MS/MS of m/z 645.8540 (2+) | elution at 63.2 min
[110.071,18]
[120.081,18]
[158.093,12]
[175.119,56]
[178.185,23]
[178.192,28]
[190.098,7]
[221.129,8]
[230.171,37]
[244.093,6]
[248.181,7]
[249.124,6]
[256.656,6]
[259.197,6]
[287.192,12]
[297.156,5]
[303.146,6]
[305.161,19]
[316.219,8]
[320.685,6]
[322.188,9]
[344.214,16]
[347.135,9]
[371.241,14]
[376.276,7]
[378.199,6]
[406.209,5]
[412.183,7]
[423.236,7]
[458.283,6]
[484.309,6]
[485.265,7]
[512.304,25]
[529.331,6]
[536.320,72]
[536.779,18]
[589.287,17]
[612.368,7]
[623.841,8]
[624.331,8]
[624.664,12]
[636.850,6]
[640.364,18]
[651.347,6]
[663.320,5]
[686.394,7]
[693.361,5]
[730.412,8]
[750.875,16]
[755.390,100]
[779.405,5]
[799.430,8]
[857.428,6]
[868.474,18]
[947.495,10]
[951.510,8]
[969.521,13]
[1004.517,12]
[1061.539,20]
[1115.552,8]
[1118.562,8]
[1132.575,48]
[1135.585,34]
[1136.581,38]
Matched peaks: [(175.12, "y1"), (322.19, "y2"), (423.24, "y3"), (536.32, "y4"), (651.35, "y5"), (779.41, "y6"), (947.50, "y8"), (1004.52, "y9"), (287.19, "b1"), (344.21, "b2"), (512.30, "b4"), (640.36, "b5"), (755.39, "b6"), (868.47, "b7"), (969.52, "b8"), (158.09, "y1-NH3"), (305.16, "y2-NH3"), (406.21, "y3-NH3"), (951.51, "b8-H2O"), (259.20, "a1"), (316.22, "a2"), (484.31, "a4"), (612.37, "a5"), (636.85, "p-H2O++"), (221.13, "int TF-CO"), (244.09, "int QD"), (249.12, "int TF"), (297.16, "int PAQ"), (412.18, "int PAQD"), (120.08, "F immonium"), (230.17, "whole tag")]
Plausible peptides:
#1 [TMT6plex]-GGPAQDLTFR (99%)
PTMs: a TMT 6/10/11-plex tag on the N-terminus
Monoisotopic mass: 1289.6931 Da
Mass error: +0.3 ppm
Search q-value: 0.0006
Protein: Chondroitin sulfate proteoglycan 4 (CSPG4, Q6UVK1)
Species: Homo sapiens
Observed mass: 1289.693 Da
Order not fixed by the main ion series: P3-A4

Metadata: Biological source: Homo sapiens. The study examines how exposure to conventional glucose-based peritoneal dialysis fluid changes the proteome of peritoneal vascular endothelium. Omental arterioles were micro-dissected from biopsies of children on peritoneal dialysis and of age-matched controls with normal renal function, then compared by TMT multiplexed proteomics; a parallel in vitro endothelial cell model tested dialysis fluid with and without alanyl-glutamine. Digestion: trypsin. MS/MS on Q Exactive, fragmentation by HCD.